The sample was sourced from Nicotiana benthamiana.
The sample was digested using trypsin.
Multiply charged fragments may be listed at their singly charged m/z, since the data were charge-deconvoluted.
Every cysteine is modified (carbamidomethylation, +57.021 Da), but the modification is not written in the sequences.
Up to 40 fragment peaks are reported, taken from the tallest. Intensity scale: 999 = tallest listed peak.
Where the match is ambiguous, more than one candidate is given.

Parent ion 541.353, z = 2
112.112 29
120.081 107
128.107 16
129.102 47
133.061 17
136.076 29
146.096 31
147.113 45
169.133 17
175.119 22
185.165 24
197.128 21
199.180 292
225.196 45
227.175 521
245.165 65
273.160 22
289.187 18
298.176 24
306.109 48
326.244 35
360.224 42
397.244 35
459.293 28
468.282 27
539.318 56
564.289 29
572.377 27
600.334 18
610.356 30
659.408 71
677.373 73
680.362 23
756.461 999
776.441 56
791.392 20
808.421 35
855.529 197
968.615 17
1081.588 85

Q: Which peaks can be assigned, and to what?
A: y1 +K at 147.113 | y3 +AA at 289.187 | y4 +A at 360.224 | y5 +V at 459.293 | y6 +L at 572.377 | y7 +S at 659.408 | y8 +P at 756.461 | y9 +V at 855.529 | y10 +L at 968.615 | b2 +LL at 227.175 | b3 +V at 326.244 | y1-H2O at 129.102 | a2 at 199.180 | int(VP-CO) at 169.133 | int(VP) at 197.128 | int(PSL) at 298.176 | int(LVPS) at 397.244 | int(PSLVA) at 468.282 | int(PSLVAA) at 539.318

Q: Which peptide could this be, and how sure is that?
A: LLVPSLVAAAK 99%

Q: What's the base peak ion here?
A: m/z 756.461 is assigned as y8, that is, the last 8 residues (PSLVAAAK), charge 1+.

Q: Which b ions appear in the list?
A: b2 and b3.

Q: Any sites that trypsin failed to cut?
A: No missed cleavages.